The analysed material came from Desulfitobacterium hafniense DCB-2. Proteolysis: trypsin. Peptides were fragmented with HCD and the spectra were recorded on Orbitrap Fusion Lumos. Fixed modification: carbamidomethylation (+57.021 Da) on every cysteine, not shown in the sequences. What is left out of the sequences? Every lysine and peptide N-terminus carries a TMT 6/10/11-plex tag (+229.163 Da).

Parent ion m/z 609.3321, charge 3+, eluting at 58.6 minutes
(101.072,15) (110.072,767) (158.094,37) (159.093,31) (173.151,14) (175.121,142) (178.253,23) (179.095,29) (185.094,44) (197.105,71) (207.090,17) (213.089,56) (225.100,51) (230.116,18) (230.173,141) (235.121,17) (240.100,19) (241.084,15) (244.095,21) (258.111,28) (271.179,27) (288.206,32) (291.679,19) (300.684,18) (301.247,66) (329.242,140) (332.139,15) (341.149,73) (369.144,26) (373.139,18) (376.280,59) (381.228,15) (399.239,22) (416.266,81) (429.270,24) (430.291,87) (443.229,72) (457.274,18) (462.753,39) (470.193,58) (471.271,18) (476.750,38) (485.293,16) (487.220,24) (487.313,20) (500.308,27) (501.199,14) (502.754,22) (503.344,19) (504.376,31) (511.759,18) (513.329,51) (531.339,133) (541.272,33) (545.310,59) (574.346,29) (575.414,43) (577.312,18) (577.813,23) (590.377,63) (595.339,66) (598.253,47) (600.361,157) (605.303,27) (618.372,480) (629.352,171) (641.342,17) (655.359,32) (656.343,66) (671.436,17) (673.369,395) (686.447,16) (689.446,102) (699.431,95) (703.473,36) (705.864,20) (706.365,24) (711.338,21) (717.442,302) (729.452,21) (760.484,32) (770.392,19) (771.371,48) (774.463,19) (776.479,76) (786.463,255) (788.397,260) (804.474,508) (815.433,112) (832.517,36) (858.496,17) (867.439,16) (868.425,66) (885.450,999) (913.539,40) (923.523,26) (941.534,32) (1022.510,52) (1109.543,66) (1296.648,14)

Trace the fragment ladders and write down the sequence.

Since the precursor at m/z 609.3321 has charge 3+, its neutral mass is 1824.974 Da.

y ladder, read from the C-terminal end, beginning with water plus a proton (19.018):
y1 175.121: +156.103 = R
y2 288.206: +113.085 = L/I
y3 416.266: +128.060 = Q
y4 545.310: +129.044 = E
y5 673.369: +128.059 = Q
y6 788.397: +115.028 = D
y7 885.450: +97.053 = P
y8 1022.510: +137.060 = H
y9 1109.543: +87.033 = S
MH+ - last y ion: 716.44 = a gap of unknown composition

b ladder from the N-terminus, baseline proton = 1.007:
b1 329.242: +328.235 = V with the terminal +229.16
b2 430.291: +101.049 = T
b3 531.339: +101.048 = T
b4 618.372: +87.033 = S
b5 717.442: +99.070 = V
b6 804.474: +87.032 = S
b7 941.534: +137.060 = H

So the match is VTTSVSHPDQEQLR, and its mass works out to 1824.953 Da. Telling L from I takes more than these masses.

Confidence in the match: 0.99
Annotation: 101.072 is Imm-Q | 110.072 is Imm-H | 158.094 is y1-NH3 | 175.121 is y1 | 185.094 is internal PD-CO | 197.105 is internal SH-CO | 207.090 is internal SH-H2O | 213.089 is internal PD | 225.100 is internal SH | 230.116 is internal QE-CO | 230.173 is cleaved tag | 235.121 is internal HP | 240.100 is internal QE-H2O | 244.095 is internal DQ | 258.111 is internal QE | 271.179 is y2-NH3 | 288.206 is y2 | 301.247 is a1 | 329.242 is b1 | 341.149 is internal PDQ | 373.139 is internal DQE | 399.239 is y3-NH3 | 416.266 is y3 | 430.291 is b2 | 443.229 is y7++ | 470.193 is internal PDQE | 471.271 is b7++ | 501.199 is internal DQEQ | 502.754 is y8-H2O++ | 503.344 is a3 | 511.759 is y8++ | 513.329 is b3-H2O | 531.339 is b3 | 545.310 is y4 | 577.312 is b9++ | 577.813 is b9++ iso1 | 590.377 is a4 | 598.253 is internal PDQEQ | 600.361 is b4-H2O | 618.372 is b4 | 641.342 is b10++ | 655.359 is y5-H2O | 656.343 is y5-NH3 | 673.369 is y5 | 689.446 is a5 | 699.431 is b5-H2O | 705.864 is b11++ | 706.365 is b11++ iso1 | 711.338 is internal PDQEQL | 717.442 is b5 | 770.392 is y6-H2O | 771.371 is y6-NH3 | 776.479 is a6 | 786.463 is b6-H2O | 788.397 is y6 | 804.474 is b6 | 867.439 is y7-H2O | 868.425 is y7-NH3 | 885.450 is y7 | 913.539 is a7 | 923.523 is b7-H2O | 941.534 is b7 | 1022.510 is y8 | 1109.543 is y9